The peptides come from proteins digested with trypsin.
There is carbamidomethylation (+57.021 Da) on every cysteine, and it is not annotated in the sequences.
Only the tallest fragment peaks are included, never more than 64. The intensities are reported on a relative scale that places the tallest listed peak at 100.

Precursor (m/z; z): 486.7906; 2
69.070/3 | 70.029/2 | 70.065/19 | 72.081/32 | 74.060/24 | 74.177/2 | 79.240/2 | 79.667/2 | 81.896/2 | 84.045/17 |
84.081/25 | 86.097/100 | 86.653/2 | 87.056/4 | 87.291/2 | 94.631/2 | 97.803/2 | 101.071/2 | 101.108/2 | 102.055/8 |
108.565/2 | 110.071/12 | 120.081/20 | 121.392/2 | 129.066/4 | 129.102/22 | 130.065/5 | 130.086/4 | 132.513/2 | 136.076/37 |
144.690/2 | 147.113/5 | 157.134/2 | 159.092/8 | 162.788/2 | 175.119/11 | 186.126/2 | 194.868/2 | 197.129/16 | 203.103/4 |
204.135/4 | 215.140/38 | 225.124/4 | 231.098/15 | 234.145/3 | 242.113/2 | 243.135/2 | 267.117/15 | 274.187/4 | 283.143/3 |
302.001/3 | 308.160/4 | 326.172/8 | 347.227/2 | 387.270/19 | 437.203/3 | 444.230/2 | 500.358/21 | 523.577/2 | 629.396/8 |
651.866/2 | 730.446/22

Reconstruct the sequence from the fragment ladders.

For the precursor at m/z 486.7906 in charge state 2+, the neutral mass is 971.567 Da.

y ladder, starting at 19.018 for water plus a proton, read from the C-terminus:
y1 175.119: +156.101 = R
y2 274.187: +99.068 = V
y3 387.270: +113.083 = L/I
y4 500.358: +113.088 = L/I
y5 629.396: +129.038 = E
y6 730.446: +101.050 = T
Taking the last y ion from MH+ leaves 242.13 = a gap consistent with E + L/I, or K + N

What the steps support is [242.13]TELLVR; they leave the rest open. Read L as L or I.

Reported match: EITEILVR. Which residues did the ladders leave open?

EI weighs 242.127, for the gap of 242.13.
Its calculated mass is 971.565 Da, and the precursor gives 971.567.

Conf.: 99%
Peak labels: 72.081 (Imm-V); 74.060 (Imm-T); 84.045 (Imm-E-H2O); 86.097 (Imm-L/I); 102.055 (a_1); 175.119 (y_1); 203.103 (int TE-CO); 215.140 (a_2); 225.124 (b_2-H2O); 231.098 (int TE); 243.135 (b_2); 274.187 (y_2); 326.172 (b_3-H2O); 387.270 (y_3); 500.358 (y_4); 629.396 (y_5); 730.446 (y_6)